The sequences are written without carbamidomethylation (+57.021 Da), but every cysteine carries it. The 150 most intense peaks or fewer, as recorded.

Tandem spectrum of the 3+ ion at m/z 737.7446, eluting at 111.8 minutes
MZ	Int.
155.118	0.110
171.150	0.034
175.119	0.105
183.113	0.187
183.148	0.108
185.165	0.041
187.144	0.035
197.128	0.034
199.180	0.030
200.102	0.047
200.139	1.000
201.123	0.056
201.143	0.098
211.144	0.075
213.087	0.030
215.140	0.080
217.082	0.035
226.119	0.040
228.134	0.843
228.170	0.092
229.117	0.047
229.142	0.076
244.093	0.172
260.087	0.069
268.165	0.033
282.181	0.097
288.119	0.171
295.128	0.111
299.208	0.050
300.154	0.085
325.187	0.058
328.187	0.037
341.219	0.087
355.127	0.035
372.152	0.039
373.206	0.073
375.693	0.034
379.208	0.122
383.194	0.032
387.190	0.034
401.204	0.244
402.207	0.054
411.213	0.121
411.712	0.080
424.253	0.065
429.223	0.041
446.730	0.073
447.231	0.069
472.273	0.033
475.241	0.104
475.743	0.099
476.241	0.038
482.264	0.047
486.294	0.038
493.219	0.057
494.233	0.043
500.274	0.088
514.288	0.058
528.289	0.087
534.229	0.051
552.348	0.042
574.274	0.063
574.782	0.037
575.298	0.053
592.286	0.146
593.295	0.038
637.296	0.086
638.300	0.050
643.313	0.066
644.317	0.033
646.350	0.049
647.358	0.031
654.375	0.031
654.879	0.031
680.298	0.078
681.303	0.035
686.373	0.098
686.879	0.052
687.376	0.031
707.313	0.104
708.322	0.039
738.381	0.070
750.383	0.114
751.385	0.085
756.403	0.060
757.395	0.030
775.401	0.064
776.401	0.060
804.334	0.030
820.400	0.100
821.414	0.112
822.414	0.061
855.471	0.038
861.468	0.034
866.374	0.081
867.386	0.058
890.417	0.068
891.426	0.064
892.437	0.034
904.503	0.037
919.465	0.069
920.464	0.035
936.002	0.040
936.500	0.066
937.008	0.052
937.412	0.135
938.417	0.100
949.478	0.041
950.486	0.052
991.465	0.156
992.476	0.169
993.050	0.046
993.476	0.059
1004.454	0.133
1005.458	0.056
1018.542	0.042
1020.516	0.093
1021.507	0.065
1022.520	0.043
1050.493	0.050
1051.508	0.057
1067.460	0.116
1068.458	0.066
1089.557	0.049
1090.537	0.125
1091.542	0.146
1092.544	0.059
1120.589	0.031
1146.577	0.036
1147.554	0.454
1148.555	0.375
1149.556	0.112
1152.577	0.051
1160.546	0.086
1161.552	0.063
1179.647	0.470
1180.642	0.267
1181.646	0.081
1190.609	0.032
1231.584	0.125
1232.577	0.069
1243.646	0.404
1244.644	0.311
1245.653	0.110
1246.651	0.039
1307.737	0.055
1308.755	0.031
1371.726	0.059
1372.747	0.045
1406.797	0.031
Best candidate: NIITADIVKPGAVVIDVGM(+15.99)NR
Confidence: 99%
Competing matches: none in contention
Modified residues: oxidation on M19 | Elemental formula: C96H167N27O30S | Monoisotopic mass: 2210.2093 Da | Mass error: +1.2 ppm | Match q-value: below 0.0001 | Source protein: Bifunctional protein FolD (folD, Q1LP48) | Residues: 213-233 | Species: Cupriavidus metallidurans
Fragment ions: y1 at 175.119, a2 at 200.139, a2+i at 201.143, PGA internal at 226.119, b2 at 228.134, TAD internal at 288.119, ADI internal at 300.154, PGAV internal at 325.187, DIV internal at 328.187, b3 at 341.219, ITAD internal at 401.204, ITAD internal+i at 402.207, b4-H2O at 424.253, y4-CH4SO at 429.223, y4 at 493.219, y5-CH4SO at 528.289, y5 at 592.286, y5+i at 593.295, y6-CH4SO at 643.313, y6-CH4SO+i at 644.317, y13-CH4SO²⁺ at 654.375, y13-CH4SO²⁺+i at 654.879, y13²⁺ at 686.373, y13²⁺+i at 686.879, y13²⁺+2i at 687.376, y6 at 707.313, y6+i at 708.322, y7-CH4SO at 756.403, y7 at 820.400, y8-CH4SO at 855.471, y8 at 919.465, y8+i at 920.464, y18²⁺ at 936.002, y18²⁺+i at 936.500, y18²⁺+2i at 937.008, y9 at 1018.542, y10 at 1089.557, y12-CH4SO at 1179.647, y12-CH4SO+i at 1180.642, y12-CH4SO+2i at 1181.646, y12 at 1243.646, y12+i at 1244.644, y12+2i at 1245.653, y12+3i at 1246.651, y13-CH4SO at 1307.737, y13 at 1371.726

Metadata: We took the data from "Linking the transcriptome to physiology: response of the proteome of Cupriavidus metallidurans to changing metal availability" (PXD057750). The sample was prepared from Cupriavidus metallidurans CH34. Sample conditions: medium: Tris-buffered mineral salt medium with sodium gluconate. The protease used was trypsin. Instrument used: Orbitrap Exploris 480. Fragmentation used: HCD.